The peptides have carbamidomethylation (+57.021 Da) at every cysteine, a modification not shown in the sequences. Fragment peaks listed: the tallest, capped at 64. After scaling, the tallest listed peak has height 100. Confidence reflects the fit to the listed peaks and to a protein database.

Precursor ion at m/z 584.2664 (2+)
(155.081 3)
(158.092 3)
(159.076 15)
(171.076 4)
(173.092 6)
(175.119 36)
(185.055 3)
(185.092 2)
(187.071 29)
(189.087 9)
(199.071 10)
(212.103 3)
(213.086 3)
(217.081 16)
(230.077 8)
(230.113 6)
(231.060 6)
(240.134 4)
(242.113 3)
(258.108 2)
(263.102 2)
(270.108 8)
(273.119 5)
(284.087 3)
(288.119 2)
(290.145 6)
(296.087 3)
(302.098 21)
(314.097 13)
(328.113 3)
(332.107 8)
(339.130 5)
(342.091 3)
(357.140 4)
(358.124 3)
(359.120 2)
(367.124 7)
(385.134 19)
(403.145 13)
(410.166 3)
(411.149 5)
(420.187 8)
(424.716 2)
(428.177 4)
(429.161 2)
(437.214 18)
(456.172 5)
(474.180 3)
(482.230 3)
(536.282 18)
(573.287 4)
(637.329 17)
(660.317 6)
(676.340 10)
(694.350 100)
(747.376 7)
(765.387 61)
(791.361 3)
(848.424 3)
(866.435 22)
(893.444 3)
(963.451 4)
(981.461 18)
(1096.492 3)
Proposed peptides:
- ADDTAGTVFDR	99%
Modified residues: none
Elemental formula: C48H74N14O20
Bond coverage: 10 of 10
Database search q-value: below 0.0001
Protein match: NADH-dependent flavin oxidoreductase, Oye family (SPO2615, Q5LQ81)
Organism: Ruegeria pomeroyi
Precursor neutral mass: 1166.518 Da
Order not fixed by the main ion series: none
Ions assigned: 155.081 is internal TA-H2O | 158.092 is y1-NH3 | 159.076 is a2 | 173.092 is internal TA | 175.119 is y1 | 187.071 is b2 | 189.087 is internal DT-CO | 199.071 is internal DT-H2O | 212.103 is internal TAG-H2O | 217.081 is internal DT | 230.113 is internal TAG | 231.060 is internal DD | 263.102 is internal FD | 270.108 is internal DTA-H2O | 273.119 is y2-NH3 | 284.087 is b3-H2O | 288.119 is internal DTA | 290.145 is y2 | 302.098 is b3 | 314.097 is internal DDT-H2O | 332.107 is internal DDT | 385.134 is b4-H2O | 403.145 is b4 | 420.187 is y3-NH3 | 424.716 is y8-H2O++ | 437.214 is y3 | 456.172 is b5-H2O | 474.180 is b5 | 482.230 is y9-H2O++ | 536.282 is y4 | 637.329 is y5 | 676.340 is y6-H2O | 694.350 is y6 | 747.376 is y7-H2O | 765.387 is y7 | 848.424 is y8-H2O | 866.435 is y8 | 963.451 is y9-H2O | 981.461 is y9 | 1096.492 is y10

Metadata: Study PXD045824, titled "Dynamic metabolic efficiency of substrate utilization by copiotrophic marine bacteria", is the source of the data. Species listed for the study: Alteromonas macleodii and Ruegeria pomeroyi DSS-3. Recorded for this sample: strain: DSS-3; material: cells; medium: acetate. Digestion: trypsin. The instrument used was Orbitrap Fusion.